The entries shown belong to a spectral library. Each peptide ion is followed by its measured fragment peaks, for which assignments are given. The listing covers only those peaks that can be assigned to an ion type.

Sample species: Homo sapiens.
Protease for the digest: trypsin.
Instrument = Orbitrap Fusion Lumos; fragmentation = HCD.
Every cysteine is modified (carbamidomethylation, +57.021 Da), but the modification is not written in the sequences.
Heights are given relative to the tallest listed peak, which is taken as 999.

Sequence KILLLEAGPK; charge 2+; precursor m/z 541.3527
129.102	694	y1-18
130.086	110	y1-17
147.113	297	y1
355.271	97	b3
468.355	198	b4
532.839	178	precursor-17^2
614.351	999	y6
727.435	398	y7
840.519	861	y8
935.591	122	b9
953.598	427	y9
Assignment confidence: 0.99

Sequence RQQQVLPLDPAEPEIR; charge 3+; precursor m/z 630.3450
175.119	307	y1
326.170	317	internal PLD
406.219	182	y7^2
514.299	259	y4
541.284	218	b4
640.353	355	b5
714.377	235	y6
725.442	179	a6
753.436	609	b6
811.431	999	y7
926.458	297	y8
1078.601	333	b9
1136.591	355	y10
Assignment confidence: 0.99